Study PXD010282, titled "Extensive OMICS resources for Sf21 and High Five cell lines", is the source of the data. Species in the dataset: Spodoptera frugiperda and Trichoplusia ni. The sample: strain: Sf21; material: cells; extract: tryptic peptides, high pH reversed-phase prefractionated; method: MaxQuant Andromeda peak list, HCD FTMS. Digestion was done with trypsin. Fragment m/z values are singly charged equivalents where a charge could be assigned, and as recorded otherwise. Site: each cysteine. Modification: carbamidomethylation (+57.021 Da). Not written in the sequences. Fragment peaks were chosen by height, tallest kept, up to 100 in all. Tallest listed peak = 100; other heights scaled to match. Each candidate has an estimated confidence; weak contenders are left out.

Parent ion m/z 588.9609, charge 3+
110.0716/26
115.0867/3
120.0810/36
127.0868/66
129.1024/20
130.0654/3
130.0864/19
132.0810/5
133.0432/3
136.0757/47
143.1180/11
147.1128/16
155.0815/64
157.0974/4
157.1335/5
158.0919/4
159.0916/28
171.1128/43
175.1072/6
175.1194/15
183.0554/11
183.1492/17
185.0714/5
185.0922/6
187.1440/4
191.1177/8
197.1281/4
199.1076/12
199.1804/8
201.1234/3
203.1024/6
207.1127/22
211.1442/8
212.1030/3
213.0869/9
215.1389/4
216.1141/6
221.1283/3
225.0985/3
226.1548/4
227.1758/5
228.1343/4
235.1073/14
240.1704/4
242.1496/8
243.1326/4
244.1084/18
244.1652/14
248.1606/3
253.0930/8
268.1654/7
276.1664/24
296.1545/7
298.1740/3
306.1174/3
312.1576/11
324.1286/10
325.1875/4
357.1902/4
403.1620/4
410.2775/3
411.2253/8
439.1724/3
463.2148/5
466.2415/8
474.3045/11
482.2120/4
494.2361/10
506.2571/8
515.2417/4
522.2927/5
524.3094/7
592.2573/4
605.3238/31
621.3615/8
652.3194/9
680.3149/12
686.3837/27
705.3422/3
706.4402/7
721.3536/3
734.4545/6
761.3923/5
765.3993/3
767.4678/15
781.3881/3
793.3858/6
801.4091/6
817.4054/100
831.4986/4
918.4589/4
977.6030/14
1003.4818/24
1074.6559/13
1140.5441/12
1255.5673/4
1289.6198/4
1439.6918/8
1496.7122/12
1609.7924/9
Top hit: YAVAALEEHCVDFLK, 0.95
Calculated mass: 1763.8553 Da
Matched intensity: 20%
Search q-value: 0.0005
Observed mass: 1763.861 Da
Order not shown by the fragments: V3-A5, L6-E8, D12-L14
Peak annotations:
136.0757 → immonium Y
120.0810 → immonium F
110.0716 → immonium H
207.1127 → a2
129.1024 → y1-H2O
130.0864 → y1-NH3
147.1128 → y1
235.1073 → b2
621.3615 → y5
801.4091 → y14++
522.2927 → y4
515.2417 → y8-H2O++
918.4589 → y7
1289.6198 → y10
133.0432 → immonium C(cam)
781.3881 → y6
Likely also present: GPLGLADHWPDVTETR, charge 3, m/z 588.63; its peaks: b2 155.0815, y1 175.1194, b3 268.1654, y2 276.1664, b4 325.1875, y4 506.2571, y5 605.3238, b8 761.3923, y7 817.4054, y8 1003.4818, y9 1140.5441, y10 1255.5673, y12 1439.6918, y13 1496.7122, y14 1609.7924